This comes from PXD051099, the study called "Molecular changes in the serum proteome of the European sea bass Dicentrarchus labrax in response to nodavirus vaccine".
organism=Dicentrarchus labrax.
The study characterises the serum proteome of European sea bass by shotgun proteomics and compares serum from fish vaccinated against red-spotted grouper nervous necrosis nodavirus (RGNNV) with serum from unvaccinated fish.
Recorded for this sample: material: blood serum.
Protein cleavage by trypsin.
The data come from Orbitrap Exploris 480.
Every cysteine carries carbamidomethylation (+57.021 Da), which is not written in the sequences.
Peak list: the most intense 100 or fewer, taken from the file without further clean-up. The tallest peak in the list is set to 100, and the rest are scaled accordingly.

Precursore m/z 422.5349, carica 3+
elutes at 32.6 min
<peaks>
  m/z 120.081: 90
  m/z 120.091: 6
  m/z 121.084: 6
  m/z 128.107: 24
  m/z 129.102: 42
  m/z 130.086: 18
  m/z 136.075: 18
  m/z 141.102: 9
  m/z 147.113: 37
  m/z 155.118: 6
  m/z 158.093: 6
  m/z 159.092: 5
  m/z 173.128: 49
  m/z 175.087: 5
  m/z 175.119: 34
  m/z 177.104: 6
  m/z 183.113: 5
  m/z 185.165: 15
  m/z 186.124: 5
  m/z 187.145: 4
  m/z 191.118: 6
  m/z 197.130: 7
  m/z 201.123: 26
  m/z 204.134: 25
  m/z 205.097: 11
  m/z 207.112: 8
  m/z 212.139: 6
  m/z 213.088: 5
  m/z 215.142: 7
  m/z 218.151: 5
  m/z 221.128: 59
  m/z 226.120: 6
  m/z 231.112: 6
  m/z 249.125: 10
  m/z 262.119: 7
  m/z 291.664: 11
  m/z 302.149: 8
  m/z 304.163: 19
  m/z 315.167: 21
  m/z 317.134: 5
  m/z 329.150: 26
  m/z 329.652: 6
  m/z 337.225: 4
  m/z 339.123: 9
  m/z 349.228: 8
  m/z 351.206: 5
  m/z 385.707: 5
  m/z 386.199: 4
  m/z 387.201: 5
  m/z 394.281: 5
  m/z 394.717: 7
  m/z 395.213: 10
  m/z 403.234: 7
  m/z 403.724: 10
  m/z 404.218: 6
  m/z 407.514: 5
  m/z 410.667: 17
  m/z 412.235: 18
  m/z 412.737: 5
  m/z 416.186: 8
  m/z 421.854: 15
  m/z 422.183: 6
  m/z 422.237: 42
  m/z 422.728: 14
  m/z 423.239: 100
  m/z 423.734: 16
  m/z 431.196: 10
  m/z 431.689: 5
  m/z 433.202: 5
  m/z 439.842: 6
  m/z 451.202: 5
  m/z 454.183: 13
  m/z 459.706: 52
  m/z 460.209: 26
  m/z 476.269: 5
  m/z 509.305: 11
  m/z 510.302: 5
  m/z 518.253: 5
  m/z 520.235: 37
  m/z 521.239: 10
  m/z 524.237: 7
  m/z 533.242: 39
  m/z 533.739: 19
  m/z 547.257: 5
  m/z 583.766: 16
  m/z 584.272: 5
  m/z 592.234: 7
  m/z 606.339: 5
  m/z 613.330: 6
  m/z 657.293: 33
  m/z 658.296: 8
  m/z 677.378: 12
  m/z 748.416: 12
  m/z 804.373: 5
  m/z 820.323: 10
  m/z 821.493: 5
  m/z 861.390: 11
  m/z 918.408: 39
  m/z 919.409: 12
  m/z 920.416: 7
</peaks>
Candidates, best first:
#1 VTFGGFHSEER - 0.99
Elemental formula: C56H80N16O18
Explained intensity: 49%
Bonds covered: 10 of 10
Precursor neutral mass: 1264.583 Da
Order not fixed by the main ion series: none
Explained peaks:
175.119	y1
304.163	y2
433.202	y3
520.235	y4
657.293	y5
329.150	y5^2+
804.373	y6
861.390	y7
431.196	y7^2+
918.408	y8
459.706	y8^2+
533.242	y9^2+
583.766	y10^2+
201.123	b2
158.093	y1-NH3
524.237	y9-H2O^2+
183.113	b2-H2O
387.201	b4-H2O
173.128	a2
177.104	int(FG-CO)
205.097	int(FG)
221.128	int(TF-CO)
231.112	int(TF-H2O)
249.125	int(TF)
262.119	int(FGG)
120.081	immonium F
121.084	immonium F M+1
329.652	y5^2+ M+1
460.209	y8^2+ M+1
521.239	y4 M+1
533.739	y9^2+ M+1
584.272	y10^2+ M+1
658.296	y5 M+1
919.409	y8 M+1
920.416	y8 M+2